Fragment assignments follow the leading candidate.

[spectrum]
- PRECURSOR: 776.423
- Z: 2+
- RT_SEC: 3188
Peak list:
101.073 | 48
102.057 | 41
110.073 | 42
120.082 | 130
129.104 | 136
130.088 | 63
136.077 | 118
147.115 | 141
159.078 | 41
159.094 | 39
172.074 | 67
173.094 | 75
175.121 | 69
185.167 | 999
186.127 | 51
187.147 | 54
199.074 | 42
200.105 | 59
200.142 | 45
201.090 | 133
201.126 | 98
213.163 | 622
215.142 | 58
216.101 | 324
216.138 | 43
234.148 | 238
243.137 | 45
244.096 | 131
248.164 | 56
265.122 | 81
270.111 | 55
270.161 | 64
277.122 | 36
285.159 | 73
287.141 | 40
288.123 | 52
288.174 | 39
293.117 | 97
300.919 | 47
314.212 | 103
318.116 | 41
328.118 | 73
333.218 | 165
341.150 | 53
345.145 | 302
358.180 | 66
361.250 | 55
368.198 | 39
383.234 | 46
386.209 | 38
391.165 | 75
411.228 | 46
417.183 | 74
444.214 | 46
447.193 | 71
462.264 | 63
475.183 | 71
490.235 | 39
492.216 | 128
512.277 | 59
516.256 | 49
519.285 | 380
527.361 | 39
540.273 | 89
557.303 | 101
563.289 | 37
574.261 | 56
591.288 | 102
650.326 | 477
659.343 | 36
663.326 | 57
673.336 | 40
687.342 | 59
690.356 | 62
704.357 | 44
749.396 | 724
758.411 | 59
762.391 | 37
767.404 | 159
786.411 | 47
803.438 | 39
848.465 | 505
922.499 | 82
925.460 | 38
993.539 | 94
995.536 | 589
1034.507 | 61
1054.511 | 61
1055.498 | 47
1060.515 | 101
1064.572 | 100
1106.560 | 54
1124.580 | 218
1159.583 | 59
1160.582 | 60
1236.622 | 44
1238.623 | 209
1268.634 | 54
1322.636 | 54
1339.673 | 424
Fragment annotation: 147.115 (y1 +K), 234.148 (y2 +S), 333.218 (y3 +V), 462.264 (y4 +E), 519.285 (y5 +G), 650.326 (y6 +M), 749.396 (y7 +V), 848.465 (y8 +V), 995.536 (y9 +F), 1124.580 (y10 +E), 1238.623 (y11 +N), 1339.673 (y12 +T), 213.163 (b2 +LV), 314.212 (b3 +T), 557.303 (b5 +NE), 803.438 (b7 +FV), 129.104 (y1-H2O), 130.088 (y1-NH3), 216.138 (y2-H2O), 1106.560 (y10-H2O), 1322.636 (y12-NH3), 411.228 (b4-NH3), 540.273 (b5-NH3), 687.342 (b6-NH3), 786.411 (b7-NH3), 185.167 (a2), 201.126 (internal VT), 216.101 (internal TN), 244.096 (internal NE), 277.122 (internal EF), 318.116 (internal MGE), 345.145 (internal TNE), 391.165 (internal NEF), 417.183 (internal VMGE), 444.214 (internal VTNE), 490.235 (internal NEFV), 492.216 (internal TNEF), 102.057 (Imm-E), 120.082 (Imm-F)
Candidates:
1. LVTNEFVVMGEVSK - good
Mods: none
Chemical formula: C69H114N16O22S
Calculated mass: 1550.8014 Da
Matched intensity: 68%
Bonds covered: 12 of 13
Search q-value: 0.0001
Precursor neutral mass: 1550.831 Da
Another precursor seems to contribute: AESAQAAFEDAVITK, 2+, precursor 775.90. Ions: 201.090 (b2), 248.164 (y2), 288.123 (b3), 361.250 (y3), 922.499 (y8), 993.539 (y9), 1064.572 (y10)

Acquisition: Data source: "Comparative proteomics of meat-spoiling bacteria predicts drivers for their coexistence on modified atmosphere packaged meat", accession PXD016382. Sample conditions: material: bacterial cells; medium: meat simulation medium; time: exponential growth phase. Digestion of the proteins employed trypsin. Tandem mass spectra were obtained on Q Exactive HF-X by means of HCD fragmentation.